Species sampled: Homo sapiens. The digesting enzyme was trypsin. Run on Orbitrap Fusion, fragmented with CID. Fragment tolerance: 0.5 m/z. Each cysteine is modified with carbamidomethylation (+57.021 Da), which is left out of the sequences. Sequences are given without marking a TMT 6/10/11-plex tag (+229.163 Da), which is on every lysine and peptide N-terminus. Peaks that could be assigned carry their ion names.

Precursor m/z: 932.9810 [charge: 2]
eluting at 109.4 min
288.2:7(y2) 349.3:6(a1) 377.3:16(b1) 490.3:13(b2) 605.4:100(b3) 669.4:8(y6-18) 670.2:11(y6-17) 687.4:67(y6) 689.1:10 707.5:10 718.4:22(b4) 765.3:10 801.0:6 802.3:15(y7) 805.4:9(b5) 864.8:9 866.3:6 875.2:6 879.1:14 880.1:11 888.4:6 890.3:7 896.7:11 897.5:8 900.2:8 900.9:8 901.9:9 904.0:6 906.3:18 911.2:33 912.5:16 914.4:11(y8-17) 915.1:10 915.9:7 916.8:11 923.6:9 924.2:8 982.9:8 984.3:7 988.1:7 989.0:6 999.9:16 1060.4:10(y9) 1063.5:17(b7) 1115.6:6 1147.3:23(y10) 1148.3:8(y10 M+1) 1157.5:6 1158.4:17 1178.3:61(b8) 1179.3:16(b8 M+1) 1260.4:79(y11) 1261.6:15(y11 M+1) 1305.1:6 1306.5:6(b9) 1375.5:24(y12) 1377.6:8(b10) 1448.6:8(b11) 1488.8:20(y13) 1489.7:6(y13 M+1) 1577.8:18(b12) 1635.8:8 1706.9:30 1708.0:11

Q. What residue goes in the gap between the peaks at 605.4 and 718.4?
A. A difference of 113.0 is observed; it matches leucine or isoleucine (L/I), residue mass 113.1.

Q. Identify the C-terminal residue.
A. That is arginine (R).

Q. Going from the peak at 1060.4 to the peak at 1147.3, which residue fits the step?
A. A gap of 86.9 fits serine (S), residue mass 87.0.

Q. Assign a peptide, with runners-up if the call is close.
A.
1. FIDISEEDQAAELR - 99%

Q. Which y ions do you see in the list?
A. y2, y6, y7, y9, y10, y11, y12 and y13.

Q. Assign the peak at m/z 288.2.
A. m/z 288.2 is identified as y2, representing the last 2 residues (LR), charge 1+.